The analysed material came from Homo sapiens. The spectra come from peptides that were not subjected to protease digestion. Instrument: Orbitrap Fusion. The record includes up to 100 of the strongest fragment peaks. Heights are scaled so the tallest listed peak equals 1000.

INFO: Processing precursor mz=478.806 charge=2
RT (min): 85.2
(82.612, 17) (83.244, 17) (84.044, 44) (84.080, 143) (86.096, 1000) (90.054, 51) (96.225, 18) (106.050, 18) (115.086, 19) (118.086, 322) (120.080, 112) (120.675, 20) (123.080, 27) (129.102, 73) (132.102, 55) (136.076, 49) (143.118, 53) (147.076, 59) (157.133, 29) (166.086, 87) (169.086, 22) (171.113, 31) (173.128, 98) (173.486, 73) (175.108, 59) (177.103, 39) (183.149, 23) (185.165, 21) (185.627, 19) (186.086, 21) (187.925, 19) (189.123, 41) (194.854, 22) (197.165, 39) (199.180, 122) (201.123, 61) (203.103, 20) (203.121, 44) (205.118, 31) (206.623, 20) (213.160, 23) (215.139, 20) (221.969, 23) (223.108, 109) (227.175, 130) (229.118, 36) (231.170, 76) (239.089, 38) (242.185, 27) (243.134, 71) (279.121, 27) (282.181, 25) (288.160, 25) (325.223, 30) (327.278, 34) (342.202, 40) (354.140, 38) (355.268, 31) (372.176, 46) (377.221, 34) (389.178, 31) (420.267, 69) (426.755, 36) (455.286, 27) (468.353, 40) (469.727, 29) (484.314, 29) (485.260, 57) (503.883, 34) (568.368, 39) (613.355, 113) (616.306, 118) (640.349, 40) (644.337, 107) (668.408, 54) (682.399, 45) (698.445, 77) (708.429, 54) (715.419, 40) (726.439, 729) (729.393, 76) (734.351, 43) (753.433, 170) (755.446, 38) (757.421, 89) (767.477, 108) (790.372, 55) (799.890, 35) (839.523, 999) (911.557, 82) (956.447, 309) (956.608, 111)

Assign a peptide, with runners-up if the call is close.
KLLEELLV [firm]

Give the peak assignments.
mz,ion
84.044,immonium E-H2O
84.080,immonium K-NH3
86.096,immonium L/I
118.086,y1
199.180,internal LL-CO
213.160,y2-H2O
215.139,internal LE-CO
227.175,internal LL
231.170,y2
242.185,b2
243.134,internal LE
327.278,a3
355.268,b3
372.176,internal LEE
420.267,b7^2
455.286,y4-H2O
484.314,b4
485.260,internal LLEE
613.355,b5
698.445,a6
708.429,b6-H2O
715.419,y6
726.439,b6
839.523,b7
956.608,p

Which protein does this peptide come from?
Golgin-45 (BLZF1, Q9H2G9), residues 266 to 273.

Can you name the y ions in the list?
y1, y2 and y6.